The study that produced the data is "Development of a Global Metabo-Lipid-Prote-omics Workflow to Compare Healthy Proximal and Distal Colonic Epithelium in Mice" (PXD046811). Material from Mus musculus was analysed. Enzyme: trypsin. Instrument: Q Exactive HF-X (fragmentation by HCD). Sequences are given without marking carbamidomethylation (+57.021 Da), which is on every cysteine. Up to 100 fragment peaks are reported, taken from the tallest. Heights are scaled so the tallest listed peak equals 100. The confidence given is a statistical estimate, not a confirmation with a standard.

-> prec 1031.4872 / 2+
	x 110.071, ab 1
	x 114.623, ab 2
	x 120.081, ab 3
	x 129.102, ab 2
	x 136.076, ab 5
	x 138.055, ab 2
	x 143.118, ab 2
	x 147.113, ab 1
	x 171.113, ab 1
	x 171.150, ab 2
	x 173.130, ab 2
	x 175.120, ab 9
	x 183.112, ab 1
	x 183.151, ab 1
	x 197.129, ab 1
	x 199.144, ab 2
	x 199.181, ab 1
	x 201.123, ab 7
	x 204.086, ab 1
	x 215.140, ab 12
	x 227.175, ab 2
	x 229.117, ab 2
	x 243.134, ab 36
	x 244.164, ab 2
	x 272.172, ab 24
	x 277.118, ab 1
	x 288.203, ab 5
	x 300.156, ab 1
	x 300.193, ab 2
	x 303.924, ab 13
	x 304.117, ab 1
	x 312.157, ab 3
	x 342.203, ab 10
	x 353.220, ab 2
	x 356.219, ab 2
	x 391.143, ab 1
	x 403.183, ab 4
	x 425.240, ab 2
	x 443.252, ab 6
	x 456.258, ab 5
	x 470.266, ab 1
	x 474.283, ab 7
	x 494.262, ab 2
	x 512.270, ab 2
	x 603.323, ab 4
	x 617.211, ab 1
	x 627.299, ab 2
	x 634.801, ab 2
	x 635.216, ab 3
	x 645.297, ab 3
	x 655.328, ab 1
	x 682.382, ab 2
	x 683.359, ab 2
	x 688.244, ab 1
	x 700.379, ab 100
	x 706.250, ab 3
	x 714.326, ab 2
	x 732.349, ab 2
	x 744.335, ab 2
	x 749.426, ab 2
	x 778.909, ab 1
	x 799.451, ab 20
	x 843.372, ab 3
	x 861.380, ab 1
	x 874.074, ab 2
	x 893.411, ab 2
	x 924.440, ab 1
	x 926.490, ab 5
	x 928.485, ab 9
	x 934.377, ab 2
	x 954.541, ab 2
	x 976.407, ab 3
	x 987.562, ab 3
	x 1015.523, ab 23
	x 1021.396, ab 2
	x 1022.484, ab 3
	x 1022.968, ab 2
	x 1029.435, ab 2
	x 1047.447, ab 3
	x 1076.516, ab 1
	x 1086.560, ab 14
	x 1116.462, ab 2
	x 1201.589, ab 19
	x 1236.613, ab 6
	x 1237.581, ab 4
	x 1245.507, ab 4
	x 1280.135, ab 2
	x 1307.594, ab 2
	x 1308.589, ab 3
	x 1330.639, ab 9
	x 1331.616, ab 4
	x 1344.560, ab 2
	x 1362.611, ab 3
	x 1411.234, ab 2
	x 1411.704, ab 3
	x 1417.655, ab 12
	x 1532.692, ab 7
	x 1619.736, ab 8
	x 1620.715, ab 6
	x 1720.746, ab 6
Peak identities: y1 +R at 175.120 | y2 +L at 288.203 | y3 +W at 474.283 | y4 +E at 603.323 | y5 +P at 700.379 | y6 +V at 799.451 | y7 +E at 928.485 | y8 +S at 1015.523 | y9 +A at 1086.560 | y10 +D at 1201.589 | y11 +E at 1330.639 | y12 +S at 1417.655 | y13 +D at 1532.692 | y14 +S at 1619.736 | y15 +T at 1720.746 | b2 +LE at 243.134 | b3 +V at 342.203 | b4 +T at 443.252 | b6 +SD at 645.297 | b7 +S at 732.349 | b8 +E at 861.380 | b9 +D at 976.407 | b10 +A at 1047.447 | b13 +SEV at 1362.611 | y5-NH3 at 683.359 | b4-H2O at 425.240 | b5-H2O at 512.270 | b6-H2O at 627.299 | b7-H2O at 714.326 | b8-H2O at 843.372 | b10-H2O at 1029.435 | b11-H2O at 1116.462 | b12-H2O at 1245.507 | b13-H2O at 1344.560 | a2 at 215.140 | prec-H2O(2+) at 1022.484 | prec-NH3(2+) at 1022.968 | int VT-CO at 173.130 | int VT-H2O at 183.112 | int VP at 197.129 | int VT at 201.123 | int EV at 229.117 | int TSD at 304.117 | int TSDS at 391.143 | int VTSD at 403.183
Ranked matches:
1) LEVTSDSEDASEVPEWLR - 99%
Elemental formula: C88H136N22O35
Precursor error: +2.9 ppm
Matched intensity: 71%
Backbone bonds with an ion: 16 of 17
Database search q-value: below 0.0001
Order taken from the database: L1-E2